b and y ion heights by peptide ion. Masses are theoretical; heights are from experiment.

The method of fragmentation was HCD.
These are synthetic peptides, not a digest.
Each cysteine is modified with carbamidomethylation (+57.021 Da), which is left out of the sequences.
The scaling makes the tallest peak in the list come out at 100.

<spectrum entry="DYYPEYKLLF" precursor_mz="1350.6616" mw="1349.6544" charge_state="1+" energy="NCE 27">
<mz>279.098 442.161 520.349 539.214 668.256 683.413 831.320 909.508 959.415 1072.499 1185.583 1235.635</mz>
<intensity>7 14 22 4 15 13 30 41 9 100 64 4</intensity>
<ion>"b2" "b3" "y4" "b4" "b5" "y5" "b6" "y7" "b7" "b8" "b9" "y9"</ion>
</spectrum>

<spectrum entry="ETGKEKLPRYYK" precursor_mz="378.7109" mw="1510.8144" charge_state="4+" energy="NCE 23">
<mz>147.113 231.098 242.803 280.497 310.176 323.196 363.700 366.210 408.908 420.242 427.915 455.910 461.598 484.290 548.811 726.393</mz>
<intensity>5 1 3 6 2 5 100 4 6 34 86 53 53 8 12 6</intensity>
<ion>"y1" "b2" "y5^3" "y6^3" "y2" "y7^3" "y5^2" "y8^3" "y9^3" "y6^2" "y10^3" "b11^3" "y11^3" "y7^2" "y8^2" "y5"</ion>
</spectrum>

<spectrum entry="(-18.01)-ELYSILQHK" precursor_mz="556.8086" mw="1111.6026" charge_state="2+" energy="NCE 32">
<mz>147.113 225.123 284.172 319.703 363.219 388.187 412.230 444.751 475.219 525.314 588.303 638.398 701.387 725.430 888.494 966.504</mz>
<intensity>23 10 66 5 31 27 27 36 37 100 6 42 4 72 12 3</intensity>
<ion>"y1" "b2" "y2" "y5^2" "y6^2" "b3" "y3" "y7^2" "b4" "y4" "b5" "y5" "b6" "y6" "y7" "b8"</ion>
</spectrum>